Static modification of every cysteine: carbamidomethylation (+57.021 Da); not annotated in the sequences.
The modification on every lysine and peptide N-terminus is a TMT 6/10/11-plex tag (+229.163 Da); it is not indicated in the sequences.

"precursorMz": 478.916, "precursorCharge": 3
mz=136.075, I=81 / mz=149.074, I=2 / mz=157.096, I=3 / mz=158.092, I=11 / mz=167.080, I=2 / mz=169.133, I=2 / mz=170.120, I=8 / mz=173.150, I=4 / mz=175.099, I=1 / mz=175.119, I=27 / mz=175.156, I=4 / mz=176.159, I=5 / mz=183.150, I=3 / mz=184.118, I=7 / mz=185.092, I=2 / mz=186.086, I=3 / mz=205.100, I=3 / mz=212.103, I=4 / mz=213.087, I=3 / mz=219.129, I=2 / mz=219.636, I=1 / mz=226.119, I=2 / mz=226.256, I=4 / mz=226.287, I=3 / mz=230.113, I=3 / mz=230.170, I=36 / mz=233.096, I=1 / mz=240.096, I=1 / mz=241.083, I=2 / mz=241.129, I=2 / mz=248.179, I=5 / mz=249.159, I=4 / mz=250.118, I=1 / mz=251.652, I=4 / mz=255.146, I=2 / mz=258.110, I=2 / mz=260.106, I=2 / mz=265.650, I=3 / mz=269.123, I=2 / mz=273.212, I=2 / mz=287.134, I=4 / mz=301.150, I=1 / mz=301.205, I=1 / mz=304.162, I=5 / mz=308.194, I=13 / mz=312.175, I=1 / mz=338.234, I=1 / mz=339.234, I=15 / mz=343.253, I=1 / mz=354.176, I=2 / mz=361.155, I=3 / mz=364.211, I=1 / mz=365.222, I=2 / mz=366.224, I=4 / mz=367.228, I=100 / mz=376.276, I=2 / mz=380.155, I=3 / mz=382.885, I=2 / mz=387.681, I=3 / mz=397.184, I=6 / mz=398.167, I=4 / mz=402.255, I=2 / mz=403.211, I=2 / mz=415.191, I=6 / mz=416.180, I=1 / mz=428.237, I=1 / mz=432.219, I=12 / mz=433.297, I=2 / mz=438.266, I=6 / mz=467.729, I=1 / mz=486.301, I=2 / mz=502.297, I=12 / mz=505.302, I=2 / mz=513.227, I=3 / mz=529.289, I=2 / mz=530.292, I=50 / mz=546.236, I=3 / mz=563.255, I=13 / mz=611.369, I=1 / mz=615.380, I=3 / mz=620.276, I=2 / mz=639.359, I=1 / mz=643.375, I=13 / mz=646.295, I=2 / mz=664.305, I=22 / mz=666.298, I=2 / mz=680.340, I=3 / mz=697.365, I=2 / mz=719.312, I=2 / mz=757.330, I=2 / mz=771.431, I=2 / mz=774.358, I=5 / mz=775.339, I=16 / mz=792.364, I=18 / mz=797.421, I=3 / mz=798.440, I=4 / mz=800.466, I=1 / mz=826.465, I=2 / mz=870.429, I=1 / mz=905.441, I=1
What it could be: {"HYIQTMQER": "99%"}
Chemical formula: C59[13C]4H100N17[15N]O18S
Theoretical neutral mass: 1433.7288 Da
Cleavages seen: 8 of 8
Protein: Rho guanine nucleotide exchange factor 12 (ARHGEF12, Q9NZN5)
Species: Homo sapiens
Measured neutral mass: 1433.726 Da
Peaks accounted for:
136.075,immonium Y
158.092,y1-NH3
175.119,y1
184.118,b1²⁺
205.100,int. TM-CO
212.103,int. QT-H2O
230.113,int. QT
230.170,intact tag
233.096,int. TM
260.106,int. MQ
265.650,b2²⁺
287.134,y2-NH3
304.162,y2
339.234,a1
361.155,int. QTM
367.228,b1
387.681,y6-H2O²⁺
415.191,y3-NH3
428.237,b5-NH3²⁺
432.219,y3
502.297,a2
530.292,b2
546.236,y4-NH3
563.255,y4
615.380,a3
643.375,b3
646.295,y5-H2O
664.305,y5
771.431,b4
774.358,y6-H2O
775.339,y6-NH3
792.364,y6
905.441,y7

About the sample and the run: Material from Homo sapiens was analysed. Conditions of this sample: strain: SaOS-2; material: osteosarcoma cells; tmt mix: MST4 overexpression and empty vector control, three replicates each. The digestion used trypsin. Fragment spectra were generated by HCD and measured on Orbitrap Fusion.